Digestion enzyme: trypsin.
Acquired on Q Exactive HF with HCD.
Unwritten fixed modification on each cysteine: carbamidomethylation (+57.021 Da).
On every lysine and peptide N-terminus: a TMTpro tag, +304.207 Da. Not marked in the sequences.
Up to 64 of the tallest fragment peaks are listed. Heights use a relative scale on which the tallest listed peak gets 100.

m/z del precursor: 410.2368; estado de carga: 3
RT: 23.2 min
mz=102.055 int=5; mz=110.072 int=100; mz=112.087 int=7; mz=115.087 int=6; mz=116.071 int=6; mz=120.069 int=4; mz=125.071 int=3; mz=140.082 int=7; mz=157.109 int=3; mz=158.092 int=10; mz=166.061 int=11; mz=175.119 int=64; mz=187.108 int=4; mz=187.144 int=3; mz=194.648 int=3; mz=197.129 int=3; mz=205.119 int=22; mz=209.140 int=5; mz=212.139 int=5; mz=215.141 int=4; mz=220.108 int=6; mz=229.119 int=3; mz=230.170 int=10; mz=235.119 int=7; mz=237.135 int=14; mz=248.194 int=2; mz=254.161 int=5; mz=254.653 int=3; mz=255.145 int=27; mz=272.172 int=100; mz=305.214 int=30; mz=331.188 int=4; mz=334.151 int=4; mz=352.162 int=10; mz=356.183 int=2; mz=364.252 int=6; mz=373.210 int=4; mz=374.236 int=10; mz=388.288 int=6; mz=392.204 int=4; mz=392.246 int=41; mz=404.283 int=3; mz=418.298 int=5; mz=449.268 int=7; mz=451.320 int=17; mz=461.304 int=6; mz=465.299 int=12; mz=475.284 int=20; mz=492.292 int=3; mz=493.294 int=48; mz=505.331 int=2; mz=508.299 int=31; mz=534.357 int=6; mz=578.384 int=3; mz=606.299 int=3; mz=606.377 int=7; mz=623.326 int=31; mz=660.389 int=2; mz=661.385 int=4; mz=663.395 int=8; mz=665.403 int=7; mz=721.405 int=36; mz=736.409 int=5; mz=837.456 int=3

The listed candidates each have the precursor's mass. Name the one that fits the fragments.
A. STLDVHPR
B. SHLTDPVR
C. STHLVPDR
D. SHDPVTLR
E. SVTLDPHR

Choice A, STLDVHPR. The counts of b and y ions that match are 12 for A, 3 for B, 5 for C, 3 for D and 4 for E.

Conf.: 99%
Assignments: immonium H = 110.072 | immonium R-NH3 = 112.087 | y1-H2O = 157.109 | y1-NH3 = 158.092 | y1 = 175.119 | TL-CO internal = 187.144 | TL-H2O internal = 197.129 | y3++ = 205.119 | VH-CO internal = 209.140 | TL internal = 215.141 | LD internal = 229.119 | HP internal = 235.119 | VH internal = 237.135 | y2-H2O = 254.161 | y4++ = 254.653 | y2-NH3 = 255.145 | y2 = 272.172 | whole tag = 305.214 | DVH internal = 352.162 | a1 = 364.252 | y3-NH3 = 392.204 | b1 = 392.246 | a2 = 465.299 | b2-H2O = 475.284 | b2 = 493.294 | y4 = 508.299 | a3 = 578.384 | y5-NH3 = 606.299 | b3 = 606.377 | y5 = 623.326 | b4 = 721.405 | y6 = 736.409 | y7 = 837.456